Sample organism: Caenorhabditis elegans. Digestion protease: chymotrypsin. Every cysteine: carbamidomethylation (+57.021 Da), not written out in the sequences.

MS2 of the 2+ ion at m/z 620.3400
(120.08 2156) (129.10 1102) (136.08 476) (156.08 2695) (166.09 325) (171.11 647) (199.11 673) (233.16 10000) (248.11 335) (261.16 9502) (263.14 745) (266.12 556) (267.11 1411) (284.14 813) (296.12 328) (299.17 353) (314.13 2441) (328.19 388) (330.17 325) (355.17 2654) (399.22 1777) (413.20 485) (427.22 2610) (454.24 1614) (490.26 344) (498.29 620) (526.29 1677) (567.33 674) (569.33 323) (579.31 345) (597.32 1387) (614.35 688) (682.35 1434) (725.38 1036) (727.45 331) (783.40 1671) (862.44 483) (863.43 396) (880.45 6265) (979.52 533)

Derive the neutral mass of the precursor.
From (m/z − 1.00728) × 2 we get 1238.665 Da.

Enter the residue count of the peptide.
The peptide has 11 residues.

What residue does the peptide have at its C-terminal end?
Histidine, written H.

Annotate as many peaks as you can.
a2 = 233.16 | b2 = 261.16 | y8 = 880.45 | y1 = 156.08 | y3 = 355.17 | internal-PTDI = 427.22 | internal-PTD = 314.13 | Imm-F = 120.08 | internal-DIVA = 399.22 | internal-PTDIV = 526.29 | y7 = 783.40 | y4 = 454.24 | y6 = 682.35 | y2-NH3 = 267.11 | internal-PTDIVA = 597.32 | y2 = 284.14 | y5 = 567.33 | internal-PT = 199.11 | internal-VA = 171.11 | y2-H2O = 266.12 | y9 = 979.52 | internal-VPTD = 413.20 | y8-H2O = 862.44 | y8-NH3 = 863.43 | internal-DIV = 328.19 | internal-VAQ = 299.17 | y9^2 = 490.26 | internal-PTD-H2O = 296.12 | internal-TDI = 330.17

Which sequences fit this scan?
IFVPTDIVAQH
Est. probability: 0.99

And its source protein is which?
SLC (SoLute Carrier) homolog (CELE_F13G3.7, Q19422), residues 164 to 174.